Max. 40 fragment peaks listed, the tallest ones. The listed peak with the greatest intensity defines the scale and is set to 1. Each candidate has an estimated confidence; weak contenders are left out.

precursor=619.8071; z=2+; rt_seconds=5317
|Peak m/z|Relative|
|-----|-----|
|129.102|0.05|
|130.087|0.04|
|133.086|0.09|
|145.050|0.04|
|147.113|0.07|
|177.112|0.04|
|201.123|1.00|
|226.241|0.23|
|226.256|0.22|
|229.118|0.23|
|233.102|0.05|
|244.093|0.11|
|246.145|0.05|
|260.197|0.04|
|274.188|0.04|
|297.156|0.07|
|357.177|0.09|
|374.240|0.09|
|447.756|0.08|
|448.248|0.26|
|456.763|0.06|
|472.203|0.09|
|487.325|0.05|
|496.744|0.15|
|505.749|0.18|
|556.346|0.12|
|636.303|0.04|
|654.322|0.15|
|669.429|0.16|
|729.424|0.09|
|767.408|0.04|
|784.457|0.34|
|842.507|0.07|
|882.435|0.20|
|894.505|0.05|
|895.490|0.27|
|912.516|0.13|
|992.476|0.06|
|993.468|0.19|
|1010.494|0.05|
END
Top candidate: DIQDIS[Phospho]LNLK
Confidence: high
PTMs: phosphorylation on S6
Molecular formula: C50H88N13O21P
Matched intensity: 69%
Bonds covered: 8 of 9
Observed mass: 1237.600 Da
Fragment annotation: y1-H2O 129.102; y1-NH3 130.087; y1 147.113; a2 201.123; b2 229.118; internal QD 244.093; y2 260.197; b3 357.177; y3 374.240; y8-H3PO4(2+) 456.763; b4 472.203; y4 487.325; y8-H2O(2+) 496.744; y8(2+) 505.749; y5-H3PO4 556.346; y5 654.322; y6-H3PO4 669.429; y6 767.408; y7-H3PO4 784.457; y7 882.435; y8-H3PO4 912.516; y8-H2O 992.476; y8-NH3 993.468; y8 1010.494

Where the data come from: The sample analysed here came from Arabidopsis thaliana. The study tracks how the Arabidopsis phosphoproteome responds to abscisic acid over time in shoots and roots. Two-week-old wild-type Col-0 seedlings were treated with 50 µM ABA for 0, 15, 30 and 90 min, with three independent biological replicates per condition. Conditions of this sample: strain: Col-0; genotype: wild type; material: root; treatment: abscisic acid (ABA); dose: 50 µM; time: 0 min; extract: phosphopeptide enrichment (HAMMOC). The protease here was trypsin. Acquired on Q Exactive with HCD.